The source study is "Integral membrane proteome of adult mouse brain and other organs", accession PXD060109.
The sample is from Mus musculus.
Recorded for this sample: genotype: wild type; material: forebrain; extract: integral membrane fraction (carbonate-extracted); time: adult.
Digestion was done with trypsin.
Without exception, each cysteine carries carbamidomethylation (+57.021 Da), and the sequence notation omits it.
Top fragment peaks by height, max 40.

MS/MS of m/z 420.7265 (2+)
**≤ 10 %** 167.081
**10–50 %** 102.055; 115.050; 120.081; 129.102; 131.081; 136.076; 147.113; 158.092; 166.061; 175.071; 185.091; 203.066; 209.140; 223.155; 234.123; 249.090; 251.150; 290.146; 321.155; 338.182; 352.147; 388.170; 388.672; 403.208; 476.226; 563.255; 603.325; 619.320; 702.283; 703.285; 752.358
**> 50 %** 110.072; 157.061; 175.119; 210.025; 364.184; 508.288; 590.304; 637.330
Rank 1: LHGAWTR [very likely]
Mods: none; Molecular formula: C38H57N13O9; Calculated mass: 839.4402 Da; Share of listed intensity explained: 32%; Bonds covered: 3 of 6; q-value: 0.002; Measured neutral mass: 839.438 Da
Labelled peaks: 175.119 [y1], 590.304 [y5], 364.184 [y6(2+)], 251.150 [b2], 158.092 [y1-17], 223.155 [a2], 110.072 [imm. H]